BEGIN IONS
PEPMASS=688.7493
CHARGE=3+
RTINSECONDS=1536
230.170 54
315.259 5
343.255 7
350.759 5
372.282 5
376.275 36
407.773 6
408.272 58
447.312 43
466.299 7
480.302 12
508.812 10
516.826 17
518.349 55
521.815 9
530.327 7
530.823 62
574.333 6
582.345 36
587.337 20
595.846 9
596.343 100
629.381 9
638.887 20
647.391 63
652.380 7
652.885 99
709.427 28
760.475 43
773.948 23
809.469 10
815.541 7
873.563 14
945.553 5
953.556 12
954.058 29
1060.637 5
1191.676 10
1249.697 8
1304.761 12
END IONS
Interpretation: (tmt)-LK(tmt)DGSTMLIEAAK(tmt) - confident
Mods: a TMT 6/10/11-plex tag on the N-terminus, a TMT 6/10/11-plex tag on K2 and a TMT 6/10/11-plex tag on K13
Molecular formula: C83[13C]12H165N18[15N]3O26S
Calculated monoisotopic mass: 2063.2269 Da
Share of listed intensity explained: 82%
Precursor neutral mass: 2063.226 Da
Order not fixed by the main ion series: G4-S5
Fragment assignments:
* 230.170 = intact tag
* 315.259 = a1
* 343.255 = b1
* 350.759 = b2++
* 376.275 = y1
* 408.272 = b3++
* 447.312 = y2
* 480.302 = b5++
* 518.349 = y3
* 521.815 = b6-H2O++
* 530.823 = b6++
* 587.337 = b7-H2O++
* 596.343 = b7++
* 629.381 = y4-H2O
* 647.391 = y4
* 652.885 = b8++
* 709.427 = b9++
* 760.475 = y5
* 773.948 = b10++
* 809.469 = b11++
* 815.541 = b3
* 873.563 = y6
* 1060.637 = b6
* 1191.676 = b7
* 1249.697 = y10
* 1304.761 = b8

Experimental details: Material from Gallus gallus was analysed. Recorded for this sample: strain: specific-pathogen-free chicken; material: bursa of Fabricius; fraction: 8. The protein sample was treated with trypsin for digestion. The peptide ions were fragmented by HCD; the mass spectrometer was Q Exactive Plus.